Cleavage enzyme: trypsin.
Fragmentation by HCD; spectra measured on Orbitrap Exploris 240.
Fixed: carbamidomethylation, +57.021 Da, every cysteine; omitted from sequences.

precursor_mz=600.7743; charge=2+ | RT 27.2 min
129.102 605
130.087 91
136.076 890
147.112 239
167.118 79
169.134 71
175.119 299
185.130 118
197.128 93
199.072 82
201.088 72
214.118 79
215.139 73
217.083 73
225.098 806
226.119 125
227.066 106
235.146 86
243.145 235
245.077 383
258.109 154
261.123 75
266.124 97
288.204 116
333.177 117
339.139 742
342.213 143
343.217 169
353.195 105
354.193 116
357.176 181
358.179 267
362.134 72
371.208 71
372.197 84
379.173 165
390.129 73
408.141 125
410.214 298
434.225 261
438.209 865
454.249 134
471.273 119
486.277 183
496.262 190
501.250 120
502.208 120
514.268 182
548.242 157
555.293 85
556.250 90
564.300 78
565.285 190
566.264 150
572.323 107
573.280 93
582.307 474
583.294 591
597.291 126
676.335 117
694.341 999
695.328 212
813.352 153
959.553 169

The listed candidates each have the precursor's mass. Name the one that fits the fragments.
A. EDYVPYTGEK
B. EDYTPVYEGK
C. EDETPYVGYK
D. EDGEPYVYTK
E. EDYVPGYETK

The answer is A, EDYVPYTGEK. Matched b and y ions per candidate: 7 for A, 4 for B, 2 for C, 2 for D and 5 for E.

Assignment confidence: 99%
Ions assigned: {"y1-H2O": 129.10, "y1-NH3": 130.09, "Y immonium": 136.08, "y1": 147.11, "a2": 217.08, "b2-H2O": 227.07, "b2": 245.08, "y3": 333.18, "b3-H2O": 390.13, "b3": 408.14, "y4": 434.23, "y5": 597.29, "y6-H2O": 676.34, "y6": 694.34}